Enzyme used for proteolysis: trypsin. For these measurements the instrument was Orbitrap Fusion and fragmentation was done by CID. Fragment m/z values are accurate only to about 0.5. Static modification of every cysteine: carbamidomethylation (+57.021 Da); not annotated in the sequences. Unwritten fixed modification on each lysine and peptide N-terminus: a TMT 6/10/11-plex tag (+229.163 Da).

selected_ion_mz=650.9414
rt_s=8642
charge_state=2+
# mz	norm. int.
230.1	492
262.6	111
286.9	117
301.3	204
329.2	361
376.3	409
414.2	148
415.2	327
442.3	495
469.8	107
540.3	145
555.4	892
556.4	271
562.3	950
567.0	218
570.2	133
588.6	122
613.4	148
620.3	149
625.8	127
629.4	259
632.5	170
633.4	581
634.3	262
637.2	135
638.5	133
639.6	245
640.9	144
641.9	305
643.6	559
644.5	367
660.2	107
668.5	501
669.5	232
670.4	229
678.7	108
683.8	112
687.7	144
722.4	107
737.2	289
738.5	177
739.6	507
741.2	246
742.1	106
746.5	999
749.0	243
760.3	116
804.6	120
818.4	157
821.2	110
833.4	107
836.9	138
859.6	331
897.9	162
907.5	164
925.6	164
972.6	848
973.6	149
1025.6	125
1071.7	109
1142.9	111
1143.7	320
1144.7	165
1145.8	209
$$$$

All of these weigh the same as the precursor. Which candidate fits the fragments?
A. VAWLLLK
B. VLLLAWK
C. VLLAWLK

Answer: B

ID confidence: secure
Peaks accounted for:
- a1, 301.3
- b1, 329.2
- y1, 376.3
- b2, 442.3
- b3, 555.4
- b3 isotope, 556.4
- y2, 562.3
- y3, 633.4
- y3 isotope, 634.3
- p-H2O(2+), 641.9
- b4, 668.5
- b4 isotope, 669.5
- b5, 739.6
- y4, 746.5
- y5, 859.6
- b6-H2O, 907.5
- b6, 925.6
- y6, 972.6
- y6 isotope, 973.6